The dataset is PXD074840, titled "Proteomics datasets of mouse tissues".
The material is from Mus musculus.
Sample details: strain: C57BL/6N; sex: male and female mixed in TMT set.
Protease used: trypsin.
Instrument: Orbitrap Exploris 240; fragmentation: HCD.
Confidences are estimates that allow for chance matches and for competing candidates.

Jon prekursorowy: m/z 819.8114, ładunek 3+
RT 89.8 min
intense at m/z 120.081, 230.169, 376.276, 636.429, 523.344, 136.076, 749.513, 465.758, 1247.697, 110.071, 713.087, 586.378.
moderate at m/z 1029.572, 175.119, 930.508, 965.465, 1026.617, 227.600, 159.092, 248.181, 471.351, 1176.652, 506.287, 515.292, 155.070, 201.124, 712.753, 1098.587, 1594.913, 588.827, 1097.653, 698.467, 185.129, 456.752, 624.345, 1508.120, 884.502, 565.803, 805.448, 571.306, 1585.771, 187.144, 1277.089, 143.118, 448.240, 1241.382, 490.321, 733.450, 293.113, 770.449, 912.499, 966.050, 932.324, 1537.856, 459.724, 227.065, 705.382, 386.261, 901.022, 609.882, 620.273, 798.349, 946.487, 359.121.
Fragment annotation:
376.276 → y1
523.344 → y2
636.429 → y3
749.513 → y4
1026.617 → y6
1097.653 → y7
471.351 → b2
586.378 → b3
930.508 → b6
465.758 → b6++
1029.572 → b7
515.292 → b7++
1176.652 → b8
588.827 → b8++
1247.697 → b9
624.345 → b9++
912.499 → b6-H2O
456.752 → b6-H2O++
506.287 → b7-H2O++
185.129 → internal AL
201.124 → internal TV
359.121 → internal DQD
120.081 → F immonium
136.076 → Y immonium
230.169 → intact tag
Putative peptide: K(+229.16)LDQDTVFALANYILFK(+229.16)
Estimated probability: 98%
Molecular formula: C111[13C]8H187N23[15N]2O30
Calculated mass: 2456.4085 Da
Bonds covered: 12 of 16
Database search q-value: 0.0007
Residues the ladder does not order: K1-L2, Q4-T6, N12-Y13